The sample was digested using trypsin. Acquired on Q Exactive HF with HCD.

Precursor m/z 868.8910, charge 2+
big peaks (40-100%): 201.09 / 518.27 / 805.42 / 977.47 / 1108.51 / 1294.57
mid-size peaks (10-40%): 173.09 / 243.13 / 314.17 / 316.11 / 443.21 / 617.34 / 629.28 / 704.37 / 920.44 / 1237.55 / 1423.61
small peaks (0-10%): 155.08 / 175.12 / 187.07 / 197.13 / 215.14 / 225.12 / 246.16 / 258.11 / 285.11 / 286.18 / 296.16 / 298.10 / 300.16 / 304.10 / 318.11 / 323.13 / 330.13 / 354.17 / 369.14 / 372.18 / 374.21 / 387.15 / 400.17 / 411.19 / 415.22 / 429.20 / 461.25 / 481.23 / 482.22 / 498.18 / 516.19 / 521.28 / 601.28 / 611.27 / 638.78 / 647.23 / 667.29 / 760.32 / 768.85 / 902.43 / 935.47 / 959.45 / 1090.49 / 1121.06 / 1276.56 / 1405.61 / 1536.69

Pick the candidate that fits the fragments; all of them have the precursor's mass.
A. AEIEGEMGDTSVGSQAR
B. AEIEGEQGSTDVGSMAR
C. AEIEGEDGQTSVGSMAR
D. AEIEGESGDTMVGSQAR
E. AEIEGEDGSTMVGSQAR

Answer: A
Count the b and y ions that match: 21 for A, 12 for B, 12 for C, 17 for D and 17 for E.

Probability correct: 99%
Labelled peaks: y10 at 977.47; y13 at 1294.57; y11 at 1108.51; b2 at 201.09; y8 at 805.42; y5 at 518.27; y14 at 1423.61; b3 at 314.17; y7 at 704.37; internal EI at 243.13; y9 at 920.44; y12 at 1237.55; y6 at 617.34; b6 at 629.28; a2 at 173.09; b4 at 443.21; internal EGE at 316.11; y14-H2O at 1405.61; y1 at 175.12; internal EI-CO at 215.14; internal EGE-H2O at 298.10; y4 at 461.25; y2 at 246.16; internal IEG at 300.16; internal EG at 187.07; y3 at 374.21; y15 at 1536.69; a6 at 601.28; y15++ at 768.85; internal EIEG at 429.20; y10-H2O at 959.45; b7 at 760.32; b6-H2O at 611.27; a4 at 415.22; y11-H2O at 1090.49; a3 at 286.18; internal EI-H2O at 225.12; y9-H2O at 902.43; y13-H2O++ at 638.78; internal EIE-H2O at 354.17; internal EIE at 372.18; b3-H2O at 296.16; internal GEM at 318.11; b5-H2O at 482.22; internal MGD at 304.10